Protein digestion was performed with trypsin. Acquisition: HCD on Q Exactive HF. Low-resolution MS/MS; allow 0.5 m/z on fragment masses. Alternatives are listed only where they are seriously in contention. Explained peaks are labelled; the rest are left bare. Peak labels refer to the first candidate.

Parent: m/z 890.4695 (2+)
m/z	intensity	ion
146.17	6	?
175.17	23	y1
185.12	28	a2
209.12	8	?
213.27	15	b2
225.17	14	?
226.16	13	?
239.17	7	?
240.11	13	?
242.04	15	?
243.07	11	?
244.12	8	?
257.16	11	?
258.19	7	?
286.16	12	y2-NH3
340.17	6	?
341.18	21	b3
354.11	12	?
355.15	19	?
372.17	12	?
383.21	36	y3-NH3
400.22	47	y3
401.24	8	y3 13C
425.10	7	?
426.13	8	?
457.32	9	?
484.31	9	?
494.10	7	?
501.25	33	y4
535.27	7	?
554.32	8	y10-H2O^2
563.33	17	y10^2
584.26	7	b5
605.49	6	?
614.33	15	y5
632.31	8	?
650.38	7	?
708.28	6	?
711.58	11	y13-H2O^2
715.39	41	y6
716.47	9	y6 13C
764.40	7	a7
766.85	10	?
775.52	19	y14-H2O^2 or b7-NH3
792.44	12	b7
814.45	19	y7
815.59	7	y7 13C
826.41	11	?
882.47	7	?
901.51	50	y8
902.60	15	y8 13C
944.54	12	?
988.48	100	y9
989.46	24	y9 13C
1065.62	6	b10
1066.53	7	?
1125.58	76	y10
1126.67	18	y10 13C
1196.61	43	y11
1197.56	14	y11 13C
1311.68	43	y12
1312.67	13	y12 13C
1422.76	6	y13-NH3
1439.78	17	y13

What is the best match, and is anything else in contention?
VLQQDAHSSVTITPQR (confident, 99%)

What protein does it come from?
CD276 antigen (CD276, Q5ZPR3), residues 226 to 241.